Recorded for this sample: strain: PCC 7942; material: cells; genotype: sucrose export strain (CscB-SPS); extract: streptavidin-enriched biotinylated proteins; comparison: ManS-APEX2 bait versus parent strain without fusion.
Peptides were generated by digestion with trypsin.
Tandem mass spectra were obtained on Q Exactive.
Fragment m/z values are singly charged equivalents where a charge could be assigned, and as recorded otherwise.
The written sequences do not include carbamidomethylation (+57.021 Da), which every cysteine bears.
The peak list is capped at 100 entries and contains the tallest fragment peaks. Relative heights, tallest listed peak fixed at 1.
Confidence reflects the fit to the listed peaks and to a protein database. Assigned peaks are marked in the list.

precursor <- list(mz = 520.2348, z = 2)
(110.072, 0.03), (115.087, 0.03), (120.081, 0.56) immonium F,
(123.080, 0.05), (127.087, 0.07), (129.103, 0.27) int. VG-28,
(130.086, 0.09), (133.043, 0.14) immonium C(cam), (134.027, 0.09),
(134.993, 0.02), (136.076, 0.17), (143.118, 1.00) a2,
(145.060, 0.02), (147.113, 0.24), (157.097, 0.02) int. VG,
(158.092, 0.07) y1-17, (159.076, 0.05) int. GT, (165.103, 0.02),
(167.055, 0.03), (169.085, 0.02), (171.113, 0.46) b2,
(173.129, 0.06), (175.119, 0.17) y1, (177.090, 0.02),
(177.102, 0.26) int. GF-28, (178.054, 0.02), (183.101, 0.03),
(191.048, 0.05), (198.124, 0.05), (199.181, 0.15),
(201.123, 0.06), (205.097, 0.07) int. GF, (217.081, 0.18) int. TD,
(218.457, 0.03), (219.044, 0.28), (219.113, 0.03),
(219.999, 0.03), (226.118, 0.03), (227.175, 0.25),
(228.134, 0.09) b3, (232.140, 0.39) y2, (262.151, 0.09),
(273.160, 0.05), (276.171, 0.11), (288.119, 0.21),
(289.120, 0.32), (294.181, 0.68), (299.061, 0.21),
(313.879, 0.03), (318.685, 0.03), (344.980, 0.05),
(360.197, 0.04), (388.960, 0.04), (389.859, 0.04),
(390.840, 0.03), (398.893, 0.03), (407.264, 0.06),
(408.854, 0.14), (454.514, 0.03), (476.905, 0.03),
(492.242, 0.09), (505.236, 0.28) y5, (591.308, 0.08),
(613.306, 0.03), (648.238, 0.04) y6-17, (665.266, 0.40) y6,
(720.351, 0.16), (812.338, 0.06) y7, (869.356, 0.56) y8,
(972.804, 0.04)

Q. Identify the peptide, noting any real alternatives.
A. AVGFCGTDGR, probability 99%

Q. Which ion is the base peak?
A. m/z 143.118 is labelled a2, which refers to the first 2 residues (AV), charge 1+, minus CO.